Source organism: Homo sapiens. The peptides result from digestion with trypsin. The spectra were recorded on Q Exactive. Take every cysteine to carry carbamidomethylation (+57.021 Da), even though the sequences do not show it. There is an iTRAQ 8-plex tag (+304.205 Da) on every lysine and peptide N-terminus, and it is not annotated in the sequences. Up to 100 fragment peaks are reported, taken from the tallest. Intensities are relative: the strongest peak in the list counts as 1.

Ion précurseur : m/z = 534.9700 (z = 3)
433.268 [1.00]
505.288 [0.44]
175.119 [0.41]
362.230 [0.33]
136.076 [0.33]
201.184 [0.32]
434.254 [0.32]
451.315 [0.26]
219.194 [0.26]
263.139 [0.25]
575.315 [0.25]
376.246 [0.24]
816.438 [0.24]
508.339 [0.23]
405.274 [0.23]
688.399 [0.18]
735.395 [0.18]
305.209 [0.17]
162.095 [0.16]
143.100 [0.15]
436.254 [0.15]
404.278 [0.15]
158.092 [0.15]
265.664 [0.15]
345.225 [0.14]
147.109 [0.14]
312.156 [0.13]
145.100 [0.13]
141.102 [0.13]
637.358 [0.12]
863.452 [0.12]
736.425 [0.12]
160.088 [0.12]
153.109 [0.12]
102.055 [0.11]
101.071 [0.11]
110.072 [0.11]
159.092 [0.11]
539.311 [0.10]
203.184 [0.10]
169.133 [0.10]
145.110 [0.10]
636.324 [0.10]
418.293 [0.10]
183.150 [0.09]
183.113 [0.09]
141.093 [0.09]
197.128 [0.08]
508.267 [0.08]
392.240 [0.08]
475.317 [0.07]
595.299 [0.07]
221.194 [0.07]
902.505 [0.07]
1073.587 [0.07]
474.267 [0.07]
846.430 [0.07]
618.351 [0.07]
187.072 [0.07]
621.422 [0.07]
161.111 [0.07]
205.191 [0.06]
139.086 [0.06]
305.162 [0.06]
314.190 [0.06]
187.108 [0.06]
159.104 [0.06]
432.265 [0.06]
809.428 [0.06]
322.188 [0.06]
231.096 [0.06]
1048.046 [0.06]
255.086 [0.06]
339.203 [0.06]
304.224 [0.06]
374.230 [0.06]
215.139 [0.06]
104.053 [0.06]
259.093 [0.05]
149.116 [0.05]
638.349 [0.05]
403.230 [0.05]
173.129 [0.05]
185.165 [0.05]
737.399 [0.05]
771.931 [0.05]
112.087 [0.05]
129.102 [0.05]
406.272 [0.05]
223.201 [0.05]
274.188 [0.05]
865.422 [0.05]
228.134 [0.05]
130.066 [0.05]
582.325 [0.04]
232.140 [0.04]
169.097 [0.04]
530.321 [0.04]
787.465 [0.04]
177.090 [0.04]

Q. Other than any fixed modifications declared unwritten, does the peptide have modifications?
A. No modifications to list.

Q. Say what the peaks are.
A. 175.119: y1; 322.188: y2; 508.267: y3; 636.324: y4; 735.395: y5; 863.452: y6; 1073.587: y8; 362.230: b1; 433.268: b2; 530.321: b3; 158.092: y1-NH3; 305.162: y2-NH3; 846.430: y6-NH3; 405.274: a2; 339.203: internal PLQ; 436.254: internal PPLQ; 101.071: immonium Q; 112.087: immonium R-NH3; 159.092: immonium W

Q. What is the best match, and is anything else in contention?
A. GAPPLQVQWFR - 99%

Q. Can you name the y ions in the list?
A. y1, y2, y3, y4, y5, y6 and y8.